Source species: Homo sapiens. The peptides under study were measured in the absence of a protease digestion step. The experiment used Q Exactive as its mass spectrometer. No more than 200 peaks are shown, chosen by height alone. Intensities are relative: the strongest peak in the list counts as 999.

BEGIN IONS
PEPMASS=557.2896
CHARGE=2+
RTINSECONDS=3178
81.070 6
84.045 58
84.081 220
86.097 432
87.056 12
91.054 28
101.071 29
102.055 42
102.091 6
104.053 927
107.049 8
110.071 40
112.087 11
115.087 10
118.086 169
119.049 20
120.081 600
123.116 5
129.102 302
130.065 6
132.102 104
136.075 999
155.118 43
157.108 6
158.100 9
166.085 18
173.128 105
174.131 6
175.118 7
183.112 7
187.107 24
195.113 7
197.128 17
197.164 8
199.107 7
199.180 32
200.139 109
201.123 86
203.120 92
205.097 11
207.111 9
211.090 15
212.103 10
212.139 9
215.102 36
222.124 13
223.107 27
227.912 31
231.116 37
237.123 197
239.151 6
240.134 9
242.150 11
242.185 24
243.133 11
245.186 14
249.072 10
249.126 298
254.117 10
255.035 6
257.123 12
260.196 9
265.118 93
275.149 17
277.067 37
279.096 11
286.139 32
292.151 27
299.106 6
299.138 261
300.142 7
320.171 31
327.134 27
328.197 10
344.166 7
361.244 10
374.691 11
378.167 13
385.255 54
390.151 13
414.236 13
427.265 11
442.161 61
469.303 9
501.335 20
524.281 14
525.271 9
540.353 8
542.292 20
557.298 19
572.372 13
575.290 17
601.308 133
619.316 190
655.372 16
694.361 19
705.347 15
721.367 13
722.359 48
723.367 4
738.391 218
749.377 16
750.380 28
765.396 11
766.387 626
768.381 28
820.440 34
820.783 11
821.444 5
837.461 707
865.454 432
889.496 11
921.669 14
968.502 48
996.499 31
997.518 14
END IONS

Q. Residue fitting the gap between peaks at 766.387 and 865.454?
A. The separation is 99.067, consistent with valine (V) at residue mass 99.068.

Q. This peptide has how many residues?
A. 9 residues long.

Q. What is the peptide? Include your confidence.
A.
1) RYPTTFVMV: secure

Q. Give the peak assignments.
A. immonium M 104.05; immonium R-NH3 112.09; y_1 118.09; immonium F 120.08; immonium Y 136.08; int. PT 199.11; y_2-H2O 231.12; y_2 249.13; b_2 320.17; b_6-H2O^2+ 374.69; b_5-H2O 601.31; b_5 619.32; a_6 738.39; b_6 766.39; a_7 837.46; b_7 865.45; a_8 968.50; b_8 996.50